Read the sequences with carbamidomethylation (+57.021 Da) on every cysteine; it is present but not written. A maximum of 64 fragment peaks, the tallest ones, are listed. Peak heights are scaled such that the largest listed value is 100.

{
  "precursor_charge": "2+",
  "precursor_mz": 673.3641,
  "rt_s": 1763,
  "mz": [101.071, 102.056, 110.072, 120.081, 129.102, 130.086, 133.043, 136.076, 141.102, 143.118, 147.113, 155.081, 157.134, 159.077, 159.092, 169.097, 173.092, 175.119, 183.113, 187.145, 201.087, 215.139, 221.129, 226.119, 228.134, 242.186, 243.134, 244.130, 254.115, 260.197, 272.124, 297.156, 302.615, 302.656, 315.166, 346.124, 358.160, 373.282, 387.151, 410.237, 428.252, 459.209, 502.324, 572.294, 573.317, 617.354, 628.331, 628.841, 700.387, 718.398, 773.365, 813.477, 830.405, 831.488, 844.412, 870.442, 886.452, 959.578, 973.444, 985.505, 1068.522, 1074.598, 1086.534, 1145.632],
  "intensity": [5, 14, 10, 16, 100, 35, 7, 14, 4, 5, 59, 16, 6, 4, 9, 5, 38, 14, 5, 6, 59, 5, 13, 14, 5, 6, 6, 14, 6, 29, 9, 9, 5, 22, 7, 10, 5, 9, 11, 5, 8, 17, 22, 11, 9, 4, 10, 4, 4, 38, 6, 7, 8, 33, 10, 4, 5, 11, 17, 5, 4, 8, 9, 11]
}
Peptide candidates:
1) AEADKITDELLK (prob. 0.99)
Modified residues: none
Formula: C58H100N14O22
Error: -0.0 ppm
Intensity explained: 73%
Marked peaks: 102.056 is immonium E; 129.102 is y1-H2O; 130.086 is y1-NH3; 147.113 is y1; 173.092 is a2; 187.145 is int IT-CO; 201.087 is b2; 215.139 is int IT; 242.186 is y2-H2O; 243.134 is int EL; 244.130 is a3; 254.115 is b3-H2O; 260.197 is y2; 272.124 is b3; 315.166 is int ADK; 346.124 is int TDE; 358.160 is int DEL; 373.282 is y3; 387.151 is b4; 428.252 is int ADKI; 459.209 is int ITDE; 502.324 is y4; 617.354 is y5; 628.331 is b6; 628.841 is y11-H2O²⁺; 700.387 is y6-H2O; 718.398 is y6; 813.477 is y7-H2O; 831.488 is y7; 844.412 is b8; 959.578 is y8; 973.444 is b9; 1068.522 is b10-H2O; 1074.598 is y9; 1086.534 is b10; 1145.632 is y10

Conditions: The sample derives from Echinococcus multilocularis. Sample conditions: material: metacestode vesicle tissue; method: nanoLC C18, Q Exactive, data-dependent label-free. The proteins had been digested by trypsin. Peptides were fragmented with HCD.